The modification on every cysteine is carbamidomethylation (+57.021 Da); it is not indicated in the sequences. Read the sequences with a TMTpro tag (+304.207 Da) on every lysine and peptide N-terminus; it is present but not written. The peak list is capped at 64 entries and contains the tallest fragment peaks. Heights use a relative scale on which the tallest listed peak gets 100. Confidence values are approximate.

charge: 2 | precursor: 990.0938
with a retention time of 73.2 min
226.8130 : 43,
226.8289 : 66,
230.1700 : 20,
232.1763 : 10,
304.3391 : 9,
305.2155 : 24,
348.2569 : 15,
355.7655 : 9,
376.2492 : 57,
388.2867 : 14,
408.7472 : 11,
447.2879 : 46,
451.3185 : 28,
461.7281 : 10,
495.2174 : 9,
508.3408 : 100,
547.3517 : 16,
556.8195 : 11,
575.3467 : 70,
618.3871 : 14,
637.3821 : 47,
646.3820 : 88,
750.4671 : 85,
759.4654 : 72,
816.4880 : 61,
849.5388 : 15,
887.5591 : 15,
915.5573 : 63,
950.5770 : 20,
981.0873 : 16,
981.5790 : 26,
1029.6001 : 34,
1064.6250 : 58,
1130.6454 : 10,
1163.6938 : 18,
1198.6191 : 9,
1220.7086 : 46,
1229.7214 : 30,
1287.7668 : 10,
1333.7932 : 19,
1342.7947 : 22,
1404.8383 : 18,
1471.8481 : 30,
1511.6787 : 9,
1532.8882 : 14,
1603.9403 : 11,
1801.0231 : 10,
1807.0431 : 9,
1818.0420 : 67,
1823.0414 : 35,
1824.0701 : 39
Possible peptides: {"AAQALGVNTVLEGK": "secure"}
PTMs: only the fixed ones; Elemental formula: C75[13C]14H153N19[15N]4O26; Monoisotopic mass: 1978.1708 Da; Error: +1.1 ppm; Bonds covered: 13 of 13; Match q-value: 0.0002; Protein: Flagellar assembly protein T C-terminal domain-containing protein (Bd2076, Q6MLD6); Protein's organism: Bdellovibrio bacteriovorus; Precursor neutral mass: 1978.173 Da; Order taken from the database: none
Fragment assignments:
451.32: y_1
508.34: y_2
637.38: y_3
750.47: y_4
849.54: y_5
950.58: y_6
1064.63: y_7
1163.69: y_8
1220.71: y_9
1333.79: y_10
1404.84: y_11
1532.89: y_12
1603.94: y_13
376.25: b_1
447.29: b_2
575.35: b_3
646.38: b_4
759.47: b_5
816.49: b_6
915.56: b_7
1029.60: b_8
1130.65: b_9
1229.72: b_10
1342.79: b_11
1471.85: b_12
348.26: a_1
547.35: a_3
618.39: a_4
887.56: a_7
981.09: p-H2O++
981.58: p-NH3++
305.22: cleaved tag

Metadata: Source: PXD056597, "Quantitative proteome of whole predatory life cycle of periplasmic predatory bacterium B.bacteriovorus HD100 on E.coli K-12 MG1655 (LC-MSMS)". The origin of the sample is Bdellovibrio bacteriovorus HD100. Recorded for this sample: strain: HD100 and K-12 MG1655; material: cell pellet; genotype: wild type; medium: Ca/HEPES buffer. Protease for the digest: trypsin. The measurements were made on Orbitrap Fusion Lumos.